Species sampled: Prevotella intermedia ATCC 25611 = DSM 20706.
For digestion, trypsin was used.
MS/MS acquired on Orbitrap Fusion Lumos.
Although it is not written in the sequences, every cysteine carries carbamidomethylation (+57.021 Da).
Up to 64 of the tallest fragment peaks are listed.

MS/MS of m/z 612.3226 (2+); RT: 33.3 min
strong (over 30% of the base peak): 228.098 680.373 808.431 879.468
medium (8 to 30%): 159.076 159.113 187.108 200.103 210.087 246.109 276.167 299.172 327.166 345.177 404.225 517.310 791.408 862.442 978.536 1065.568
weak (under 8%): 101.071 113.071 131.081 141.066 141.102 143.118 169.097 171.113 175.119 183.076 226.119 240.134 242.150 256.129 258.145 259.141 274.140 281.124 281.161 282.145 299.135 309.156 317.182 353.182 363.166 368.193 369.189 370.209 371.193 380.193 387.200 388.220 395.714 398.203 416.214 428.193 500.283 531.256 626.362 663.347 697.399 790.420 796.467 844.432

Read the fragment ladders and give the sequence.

Charge 2+ and m/z 612.3226 put the neutral mass of the precursor at 1222.631 Da.

The y ladder begins at 19.018 (water plus a proton) and is read from the C-terminus:
y1 175.119: +156.101 = R
y2 276.167: +101.048 = T
y3 404.225: +128.058 = Q
y4 517.310: +113.085 = L/I
y5 680.373: +163.063 = Y
y6 808.431: +128.058 = Q
y7 879.468: +71.037 = A
y8 978.536: +99.068 = V
y9 1065.568: +87.032 = S
Last y ion to whole peptide (MH+): 158.07 = possibly A + S, or G + T

Reading the b ions from the N-terminus, with a proton (1.007) as the start:
b2 159.076: +158.069 = possibly A + S, or G + T
b3 246.109: +87.033 = S
b4 345.177: +99.068 = V
b5 416.214: +71.037 = A

The steps fix {158.069}SVAQYLQTR, where a mass stands for residues that they leave open. Any L could be I.

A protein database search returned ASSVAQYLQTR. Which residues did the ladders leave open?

158.069 = AS (calculated 158.069)
Peptide mass: 1222.631 Da (calculated).

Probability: 99%
Peaks accounted for: 879.468 [y7], 808.431 [y6], 680.373 [y5], 228.098 [b3-H2O], 517.310 [y4], 327.166 [b4-H2O], 404.225 [y3], 159.113 [internal-SV-CO], 299.172 [internal-VAQ], 978.536 [y8], 276.167 [y2], 1065.568 [y9], 187.108 [internal-SV], 200.103 [internal-AQ], 862.442 [y7-NH3], 246.109 [b3], 345.177 [b4], 159.076 [b2], 791.408 [y6-NH3], 317.182 [a4], 175.119 [y1], 131.081 [a2], 256.129 [internal-SSV-H2O], 240.134 [internal-SVA-H2O], 398.203 [b5-H2O], 395.714 [y6-H2O^2+], 363.166 [internal-AQY], 387.200 [y3-NH3], 274.140 [internal-SSV], 258.145 [internal-SVA], 416.214 [b5], 169.097 [internal-SV-H2O], 790.420 [y6-H2O], 388.220 [a5], 171.113 [internal-VA], 663.347 [y5-NH3], 242.150 [internal-LQ], 101.071 [Q immonium], 141.066 [b2-H2O], 259.141 [y2-NH3], 500.283 [y4-NH3], 143.118 [internal-VA-CO]